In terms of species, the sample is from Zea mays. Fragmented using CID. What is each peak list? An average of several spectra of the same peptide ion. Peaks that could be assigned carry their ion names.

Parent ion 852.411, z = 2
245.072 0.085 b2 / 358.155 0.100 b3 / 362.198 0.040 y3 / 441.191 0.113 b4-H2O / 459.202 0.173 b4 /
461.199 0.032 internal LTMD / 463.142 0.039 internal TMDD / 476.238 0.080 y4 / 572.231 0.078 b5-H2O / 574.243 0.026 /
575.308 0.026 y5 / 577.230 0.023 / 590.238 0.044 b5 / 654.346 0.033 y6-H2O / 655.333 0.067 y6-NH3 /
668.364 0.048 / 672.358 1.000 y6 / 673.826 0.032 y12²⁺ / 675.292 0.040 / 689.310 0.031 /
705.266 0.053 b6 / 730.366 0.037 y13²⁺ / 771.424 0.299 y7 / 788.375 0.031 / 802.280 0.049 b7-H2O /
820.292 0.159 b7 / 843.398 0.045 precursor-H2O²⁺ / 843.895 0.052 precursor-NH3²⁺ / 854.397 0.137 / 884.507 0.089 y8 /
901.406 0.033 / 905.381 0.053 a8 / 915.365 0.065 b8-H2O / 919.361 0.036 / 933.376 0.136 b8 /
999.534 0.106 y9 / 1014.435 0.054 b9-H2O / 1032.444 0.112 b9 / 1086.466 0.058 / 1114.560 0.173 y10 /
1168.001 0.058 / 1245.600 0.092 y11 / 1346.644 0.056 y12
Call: DELTMDDIVPVNTNK
Probability correct: 99%
Theoretical neutral mass: 1702.8084 Da
Stretches of unproven order: D1-E2, T13-K15